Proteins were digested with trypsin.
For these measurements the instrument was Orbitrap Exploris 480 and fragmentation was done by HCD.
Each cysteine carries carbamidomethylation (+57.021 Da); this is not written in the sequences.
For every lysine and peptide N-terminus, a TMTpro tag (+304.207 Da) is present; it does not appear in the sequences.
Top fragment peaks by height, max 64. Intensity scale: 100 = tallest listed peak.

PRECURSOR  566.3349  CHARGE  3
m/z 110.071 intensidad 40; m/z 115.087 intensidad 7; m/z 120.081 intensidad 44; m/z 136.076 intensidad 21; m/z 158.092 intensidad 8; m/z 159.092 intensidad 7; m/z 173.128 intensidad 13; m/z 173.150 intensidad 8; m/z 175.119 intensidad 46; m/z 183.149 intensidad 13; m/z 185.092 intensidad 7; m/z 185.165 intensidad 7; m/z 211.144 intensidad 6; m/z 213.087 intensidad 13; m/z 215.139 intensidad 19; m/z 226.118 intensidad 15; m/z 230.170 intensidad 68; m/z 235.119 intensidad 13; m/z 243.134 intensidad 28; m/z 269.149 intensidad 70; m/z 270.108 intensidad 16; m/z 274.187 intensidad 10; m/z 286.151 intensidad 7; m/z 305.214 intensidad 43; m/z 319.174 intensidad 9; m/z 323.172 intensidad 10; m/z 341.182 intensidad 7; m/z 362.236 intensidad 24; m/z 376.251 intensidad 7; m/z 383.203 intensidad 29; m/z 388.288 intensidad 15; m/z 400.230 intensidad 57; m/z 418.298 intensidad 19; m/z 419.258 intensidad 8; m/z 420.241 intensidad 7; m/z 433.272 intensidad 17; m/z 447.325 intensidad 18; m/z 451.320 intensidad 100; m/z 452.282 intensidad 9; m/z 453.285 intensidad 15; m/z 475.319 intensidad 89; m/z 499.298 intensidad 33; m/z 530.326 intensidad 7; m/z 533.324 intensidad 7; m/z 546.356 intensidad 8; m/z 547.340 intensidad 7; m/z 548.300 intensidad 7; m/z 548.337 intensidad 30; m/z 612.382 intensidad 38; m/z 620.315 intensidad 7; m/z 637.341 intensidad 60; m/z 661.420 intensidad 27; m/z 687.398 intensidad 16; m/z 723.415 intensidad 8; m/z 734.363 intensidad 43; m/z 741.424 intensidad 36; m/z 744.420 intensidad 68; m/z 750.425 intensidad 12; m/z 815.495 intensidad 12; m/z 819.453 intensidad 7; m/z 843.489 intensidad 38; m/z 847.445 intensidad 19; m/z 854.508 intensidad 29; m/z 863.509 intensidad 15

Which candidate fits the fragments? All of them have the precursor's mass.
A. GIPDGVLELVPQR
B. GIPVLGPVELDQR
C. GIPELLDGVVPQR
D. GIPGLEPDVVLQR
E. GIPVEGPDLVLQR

A. Matched fragment ions of the b and y series: 11 for A, 3 for B, 5 for C, 3 for D and 3 for E.

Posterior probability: 99%
Peaks accounted for: 475.319 -> b2, 744.420 -> b5, 400.230 -> y3, 175.119 -> y1, 305.214 -> cleaved tag, 843.489 -> b6, 612.382 -> y5, 741.424 -> y6, 499.298 -> y4, 383.203 -> y3-17, 854.508 -> y7, 362.236 -> b1, 447.325 -> a2, 270.108 -> internal PDG, 687.398 -> b4, 815.495 -> a6, 158.092 -> y1-17, 723.415 -> y6-18, 286.151 -> y2-17